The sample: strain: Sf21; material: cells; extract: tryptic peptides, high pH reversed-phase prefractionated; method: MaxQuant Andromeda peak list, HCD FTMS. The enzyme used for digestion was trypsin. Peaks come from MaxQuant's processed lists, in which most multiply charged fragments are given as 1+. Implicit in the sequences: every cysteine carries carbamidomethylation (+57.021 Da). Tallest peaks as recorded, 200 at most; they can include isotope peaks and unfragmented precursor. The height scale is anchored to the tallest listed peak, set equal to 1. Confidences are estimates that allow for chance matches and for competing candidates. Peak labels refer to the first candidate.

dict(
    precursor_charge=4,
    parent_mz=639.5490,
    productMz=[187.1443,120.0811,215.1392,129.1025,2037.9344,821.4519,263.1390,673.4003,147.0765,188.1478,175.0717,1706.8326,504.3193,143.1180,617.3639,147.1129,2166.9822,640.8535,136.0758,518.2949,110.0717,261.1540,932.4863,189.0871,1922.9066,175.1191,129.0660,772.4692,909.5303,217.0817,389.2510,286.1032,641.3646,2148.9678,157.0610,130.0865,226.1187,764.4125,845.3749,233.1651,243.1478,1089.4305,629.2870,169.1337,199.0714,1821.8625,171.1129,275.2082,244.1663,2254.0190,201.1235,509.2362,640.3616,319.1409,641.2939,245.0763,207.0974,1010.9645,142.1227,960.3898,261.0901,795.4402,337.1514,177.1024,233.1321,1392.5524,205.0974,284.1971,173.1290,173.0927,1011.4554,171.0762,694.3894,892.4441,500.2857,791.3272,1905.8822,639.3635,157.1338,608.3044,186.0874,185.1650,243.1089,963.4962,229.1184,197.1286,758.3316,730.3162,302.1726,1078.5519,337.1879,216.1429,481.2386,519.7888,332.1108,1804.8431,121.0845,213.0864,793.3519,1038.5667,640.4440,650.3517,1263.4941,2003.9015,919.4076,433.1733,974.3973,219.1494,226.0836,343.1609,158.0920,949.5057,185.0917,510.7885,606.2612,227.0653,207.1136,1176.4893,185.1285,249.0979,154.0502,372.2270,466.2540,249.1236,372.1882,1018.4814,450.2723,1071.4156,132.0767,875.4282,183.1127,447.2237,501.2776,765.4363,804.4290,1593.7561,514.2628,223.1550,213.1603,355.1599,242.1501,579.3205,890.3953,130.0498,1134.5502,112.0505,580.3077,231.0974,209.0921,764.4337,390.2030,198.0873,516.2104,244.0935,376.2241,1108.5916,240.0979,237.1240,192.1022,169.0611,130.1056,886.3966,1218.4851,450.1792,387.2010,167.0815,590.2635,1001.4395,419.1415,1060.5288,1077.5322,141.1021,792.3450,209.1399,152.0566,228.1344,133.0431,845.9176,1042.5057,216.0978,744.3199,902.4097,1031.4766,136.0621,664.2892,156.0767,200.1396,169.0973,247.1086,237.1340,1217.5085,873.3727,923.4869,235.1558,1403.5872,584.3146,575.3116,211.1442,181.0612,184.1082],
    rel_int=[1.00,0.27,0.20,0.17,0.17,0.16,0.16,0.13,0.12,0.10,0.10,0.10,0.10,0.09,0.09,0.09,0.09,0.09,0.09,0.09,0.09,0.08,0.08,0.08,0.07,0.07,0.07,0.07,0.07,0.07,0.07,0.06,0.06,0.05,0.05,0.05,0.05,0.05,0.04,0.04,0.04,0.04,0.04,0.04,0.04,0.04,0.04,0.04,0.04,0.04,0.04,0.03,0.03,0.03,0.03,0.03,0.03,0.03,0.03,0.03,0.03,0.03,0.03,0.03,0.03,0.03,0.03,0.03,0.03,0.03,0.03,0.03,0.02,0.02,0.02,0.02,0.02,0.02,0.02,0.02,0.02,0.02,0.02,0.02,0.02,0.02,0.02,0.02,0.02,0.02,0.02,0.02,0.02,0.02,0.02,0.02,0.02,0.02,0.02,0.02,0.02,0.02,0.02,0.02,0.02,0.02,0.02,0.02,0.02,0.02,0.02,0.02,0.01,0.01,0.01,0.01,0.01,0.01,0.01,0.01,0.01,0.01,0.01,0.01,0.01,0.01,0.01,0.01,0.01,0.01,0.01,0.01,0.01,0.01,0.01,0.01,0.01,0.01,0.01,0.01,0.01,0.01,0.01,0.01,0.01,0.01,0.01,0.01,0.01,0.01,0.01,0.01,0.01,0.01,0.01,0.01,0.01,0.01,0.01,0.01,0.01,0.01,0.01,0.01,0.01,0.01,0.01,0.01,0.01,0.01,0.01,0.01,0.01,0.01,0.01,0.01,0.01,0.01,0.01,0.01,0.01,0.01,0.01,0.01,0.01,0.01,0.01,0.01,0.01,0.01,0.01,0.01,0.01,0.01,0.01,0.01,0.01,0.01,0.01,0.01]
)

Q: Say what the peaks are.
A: 147.11 [y1], 275.21 [y2], 389.25 [y3], 518.29 [y4], 617.36 [y5], 764.43 [y6], 821.45 [y7], 949.51 [y8], 1078.55 [y9], 1593.76 [y13], 1706.83 [y14], 1821.86 [y15], 1922.91 [y16], 2037.93 [y17], 2166.98 [y18], 2254.02 [y19], 215.14 [b2], 302.17 [b3], 129.10 [y1-H2O], 130.09 [y1-NH3], 372.23 [y3-NH3], 500.29 [y4-H2O], 804.43 [y7-NH3], 932.49 [y8-NH3], 466.25 [y8-H2O^2], 1804.84 [y15-NH3], 1905.88 [y16-NH3], 1010.96 [y17-NH3^2], 2148.97 [y18-H2O], 197.13 [b2-H2O], 730.32 [b13-H2O^2], 187.14 [a2], 147.08 [int(SS-CO)], 157.06 [int(SS-H2O)], 158.09 [int(QG-CO)], 173.13 [int(LS-CO)], 175.07 [int(SS)], 177.10 [int(GF-CO)], 183.11 [int(LS-H2O)], 186.09 [int(QG)], 189.09 [int(SE-CO)], 199.07 [int(SE-H2O)], 201.12 [int(LS)], 205.10 [int(GF)], 216.10 [int(EN-CO)], 217.08 [int(SE)], 226.08 [int(EN-H2O)], 227.07 [int(ED-H2O)], 229.12 [int(DL)], 244.09 [int(EN)], 245.08 [int(ED)], 332.11 [int(SED)], 343.16 [int(VEN)], 372.19 [int(ENK)], 419.14 [int(SSED)], 514.26 [int(DLRE)], 120.08 [imm. F], 121.08 [imm. F+i], 130.11 [y1-H2O+i], 188.15 [a2+i], 216.14 [b2+i]

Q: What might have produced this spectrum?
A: TLSSEDTDLREDDEQGFVENKK
Match probability: 99%

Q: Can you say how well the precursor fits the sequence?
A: The calculated m/z comes out at 639.5490, for an error of -0.1 ppm.

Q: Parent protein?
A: Pre-mRNA cleavage complex 2 protein Pcf11 isoform X1 (LOC118270924, A0A9R0D747, Spodoptera frugiperda), residues 688 to 709 (other genes whose proteins hold it: 1).